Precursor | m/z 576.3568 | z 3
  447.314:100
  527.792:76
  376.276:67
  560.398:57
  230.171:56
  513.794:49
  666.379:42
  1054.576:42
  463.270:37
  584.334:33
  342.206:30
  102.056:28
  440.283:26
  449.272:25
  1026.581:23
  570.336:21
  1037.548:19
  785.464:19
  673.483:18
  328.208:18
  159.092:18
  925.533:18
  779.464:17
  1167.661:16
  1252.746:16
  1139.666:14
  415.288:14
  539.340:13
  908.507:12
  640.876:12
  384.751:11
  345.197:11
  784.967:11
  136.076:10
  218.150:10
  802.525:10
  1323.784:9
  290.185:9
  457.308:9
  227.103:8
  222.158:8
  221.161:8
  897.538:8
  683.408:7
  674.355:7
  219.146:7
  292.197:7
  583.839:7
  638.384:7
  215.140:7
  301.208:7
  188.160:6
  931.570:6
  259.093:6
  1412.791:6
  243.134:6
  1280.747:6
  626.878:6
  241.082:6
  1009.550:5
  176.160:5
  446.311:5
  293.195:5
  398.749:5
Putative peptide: (tmt)-ARPELEELLAK(tmt) (secure)
Calculated mass: 1726.0395 Da | Share of listed intensity explained: 72% | Bond coverage: 9 of 10 | Protein match: Large ribosomal subunit protein mL48 (Mrpl48, Q8JZS9) | Protein positions: 199-209 | Measured neutral mass: 1726.049 Da | Order not fixed by the main ion series: P3-E4
Interpreted peaks: immonium E (102.056); EL-CO internal (215.140); PE internal (227.103); cleaved tag (230.171); EE-H2O internal (241.082); EL internal (243.134); EE internal (259.093); b1+ (301.208); b4++ (342.206); y1+ (376.276); b5++ (398.749); b2-NH3+ (440.283); y2+ (447.314); b2+ (457.308); b6++ (463.270); b7++ (527.792); y3+ (560.398); b8++ (584.334); y9-H2O++ (626.878); b9++ (640.876); b4-NH3+ (666.379); y4+ (673.483); b4+ (683.408); b5-NH3+ (779.464); y5+ (802.525); a6+ (897.538); b6-NH3+ (908.507); b6+ (925.533); y6+ (931.570); a7+ (1026.581); b7-NH3+ (1037.548); b7+ (1054.576); a8+ (1139.666); b8+ (1167.661); y9-H2O+ (1252.746); b9+ (1280.747)

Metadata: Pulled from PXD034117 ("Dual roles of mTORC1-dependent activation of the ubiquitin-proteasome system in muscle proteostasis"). Species: Mus musculus. Conditions of this sample: material: skeletal muscle. The digest was prepared with trypsin. Recorded on Q Exactive HF.